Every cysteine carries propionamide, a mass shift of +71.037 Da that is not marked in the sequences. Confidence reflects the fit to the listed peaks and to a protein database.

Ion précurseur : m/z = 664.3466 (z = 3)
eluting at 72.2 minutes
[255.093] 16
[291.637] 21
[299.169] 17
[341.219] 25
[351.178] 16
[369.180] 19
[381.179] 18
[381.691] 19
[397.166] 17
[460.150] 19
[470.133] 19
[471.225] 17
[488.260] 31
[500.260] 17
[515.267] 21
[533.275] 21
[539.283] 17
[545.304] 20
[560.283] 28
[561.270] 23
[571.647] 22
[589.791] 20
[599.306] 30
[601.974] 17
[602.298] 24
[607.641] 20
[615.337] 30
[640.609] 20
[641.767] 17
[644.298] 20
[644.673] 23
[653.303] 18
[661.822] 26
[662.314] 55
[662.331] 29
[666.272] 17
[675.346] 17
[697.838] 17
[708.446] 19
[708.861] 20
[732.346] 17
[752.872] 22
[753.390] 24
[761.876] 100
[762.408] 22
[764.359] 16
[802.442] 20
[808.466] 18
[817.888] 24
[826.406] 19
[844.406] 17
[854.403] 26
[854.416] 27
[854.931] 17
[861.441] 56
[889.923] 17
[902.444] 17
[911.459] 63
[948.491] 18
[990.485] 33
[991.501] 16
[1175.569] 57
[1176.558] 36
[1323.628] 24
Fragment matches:
ion	m/z
b4	341.219
y5^2+	381.691
b6-NH3	539.283
y4	599.306
y15^3+	607.641
y10-NH3^2+	653.303
y10^2+	661.822
y12-H2O^2+	752.872
y12^2+	761.876
y6-NH3	844.406
y14^2+	854.416
y6	861.441
y15-NH3^2+	902.444
y7	990.485
y9	1175.569
Call: AVIGQSLFGQEVYCHLR
Probability: 99%
Calculated mass: 1990.0095 Da; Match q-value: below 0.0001; Protein match: Cytosolic 10-formyltetrahydrofolate dehydrogenase (ALDH1L1, O75891); Position in protein: 4-20; Taxon: Homo sapiens; Specificity: one end was not made by the enzyme; Residues the ladder does not order: A1-V2, S6-L7, G9-Q10, C14-R17

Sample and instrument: The sample analysed here came from Homo sapiens. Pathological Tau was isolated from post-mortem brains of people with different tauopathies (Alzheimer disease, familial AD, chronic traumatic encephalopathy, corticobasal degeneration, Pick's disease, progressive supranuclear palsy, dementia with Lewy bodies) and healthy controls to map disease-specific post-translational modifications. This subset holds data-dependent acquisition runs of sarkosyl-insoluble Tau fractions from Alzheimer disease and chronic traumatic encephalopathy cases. Recorded for this sample: material: cerebral cortex; clinical group: Alzheimer disease; extract: sarkosyl-insoluble fraction. The proteins had been digested by trypsin. Instrument used: timsTOF Pro.